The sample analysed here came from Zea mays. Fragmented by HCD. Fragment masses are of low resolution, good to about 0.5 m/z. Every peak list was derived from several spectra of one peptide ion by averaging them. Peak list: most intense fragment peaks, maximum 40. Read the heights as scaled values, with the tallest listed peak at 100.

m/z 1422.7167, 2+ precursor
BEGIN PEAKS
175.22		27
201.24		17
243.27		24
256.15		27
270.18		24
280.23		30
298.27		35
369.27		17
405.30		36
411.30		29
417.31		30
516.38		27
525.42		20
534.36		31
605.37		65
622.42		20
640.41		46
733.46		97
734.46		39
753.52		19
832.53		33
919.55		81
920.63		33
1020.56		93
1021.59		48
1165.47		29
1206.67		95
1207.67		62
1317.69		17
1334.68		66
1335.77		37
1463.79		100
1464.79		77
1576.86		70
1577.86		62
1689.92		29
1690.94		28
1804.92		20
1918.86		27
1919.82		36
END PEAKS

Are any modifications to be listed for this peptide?
Nope.

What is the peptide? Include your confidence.
VSSLEPSIINDIIEQWTSVQAETER
Reliability: near certain
Other candidates: n/a

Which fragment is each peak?
175.22 y(1), 256.15 b(3)-H2O, 369.27 b(4)-H2O, 405.30 y(3), 516.38 b(5), 534.36 y(4), 605.37 y(5), 733.46 y(6), 734.46 y(6) M+1, 832.53 y(7), 919.55 y(8), 920.63 y(8) M+1, 1020.56 y(9), 1021.59 y(9) M+1, 1165.47 y(20)++, 1206.67 y(10), 1207.67 y(10) M+1, 1317.69 y(11)-NH3, 1334.68 y(11), 1335.77 y(11) M+1, 1463.79 y(12), 1464.79 y(12) M+1, 1576.86 y(13), 1577.86 y(13) M+1, 1689.92 y(14), 1690.94 y(14) M+1, 1804.92 y(15), 1918.86 y(16), 1919.82 y(16) M+1

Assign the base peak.
m/z 1463.79 represents y(12), namely the last 12 residues (EQWTSVQAETER), charge 1+.